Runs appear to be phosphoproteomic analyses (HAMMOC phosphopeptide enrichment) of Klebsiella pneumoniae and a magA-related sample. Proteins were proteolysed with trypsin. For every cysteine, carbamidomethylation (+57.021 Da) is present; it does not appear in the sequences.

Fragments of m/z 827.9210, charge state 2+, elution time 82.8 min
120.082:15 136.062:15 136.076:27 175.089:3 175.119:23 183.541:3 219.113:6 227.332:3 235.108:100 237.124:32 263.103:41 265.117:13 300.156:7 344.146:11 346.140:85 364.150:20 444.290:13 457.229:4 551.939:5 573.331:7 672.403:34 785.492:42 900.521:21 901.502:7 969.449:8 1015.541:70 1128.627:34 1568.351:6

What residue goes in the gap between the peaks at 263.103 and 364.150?
Gap of 101.047 observed, consistent with residue mass 101.048 for threonine (T).

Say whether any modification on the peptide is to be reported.
None.

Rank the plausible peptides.
DFTYIDDIVEAVVR
Est. probability: 0.99

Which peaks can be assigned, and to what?
235.108 a2; 346.140 b3-H2O; 1015.541 y9; 785.492 y7; 263.103 b2; 1128.627 y10; 672.403 y6; 237.124 internal TY-CO; 136.076 Imm-Y; 175.119 y1; 900.521 y8; 364.150 b3; 120.082 Imm-F; 265.117 internal TY; 444.290 y4; 344.146 internal IDD; 300.156 internal VEA; 573.331 y5; 457.229 internal IDDI